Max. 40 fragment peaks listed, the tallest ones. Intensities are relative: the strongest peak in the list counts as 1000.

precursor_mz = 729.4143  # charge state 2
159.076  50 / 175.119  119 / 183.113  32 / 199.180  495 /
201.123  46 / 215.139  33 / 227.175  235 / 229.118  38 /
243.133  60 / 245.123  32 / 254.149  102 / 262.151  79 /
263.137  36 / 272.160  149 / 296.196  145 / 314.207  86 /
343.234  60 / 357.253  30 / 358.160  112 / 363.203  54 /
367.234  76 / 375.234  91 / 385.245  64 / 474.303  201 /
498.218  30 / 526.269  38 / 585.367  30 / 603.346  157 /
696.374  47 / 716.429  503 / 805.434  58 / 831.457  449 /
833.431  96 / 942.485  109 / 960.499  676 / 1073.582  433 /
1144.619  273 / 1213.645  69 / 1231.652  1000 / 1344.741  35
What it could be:
- LLSALEDLEVLSR (99%)
Chemical formula: C64H112N16O22 | Theoretical neutral mass: 1456.8137 Da | Mass error: +0.2 ppm | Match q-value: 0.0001 | From protein: Mediator of RNA polymerase II transcription subunit 4 (MED4, Q9NPJ6) | Position in protein: 30-42 | Precursor neutral mass: 1456.814 Da | Order not shown by the fragments: none
Assignments: 159.076 SA internal | 175.119 y1 | 183.113 LS-H2O internal | 199.180 a2 | 201.123 LS internal | 215.139 LE-CO internal | 227.175 b2 | 229.118 DL internal | 243.133 LE internal | 245.123 y2-NH3 | 254.149 LSA-H2O internal | 262.151 y2 | 272.160 LSA internal | 296.196 b3-H2O | 314.207 b3 | 358.160 LED internal | 367.234 b4-H2O | 375.234 y3 | 385.245 b4 | 474.303 y4 | 603.346 y5 | 716.429 y6 | 831.457 y7 | 942.485 y8-H2O | 960.499 y8 | 1073.582 y9 | 1144.619 y10 | 1213.645 y11-H2O | 1231.652 y11 | 1344.741 y12

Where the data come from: Source species: Homo sapiens. Sample details: material: cells; extract: streptavidin pull-down of biotinylated proteins. enzyme=trypsin. Data were collected on Q Exactive HF. Note that fragments of known charge are reported as if singly charged.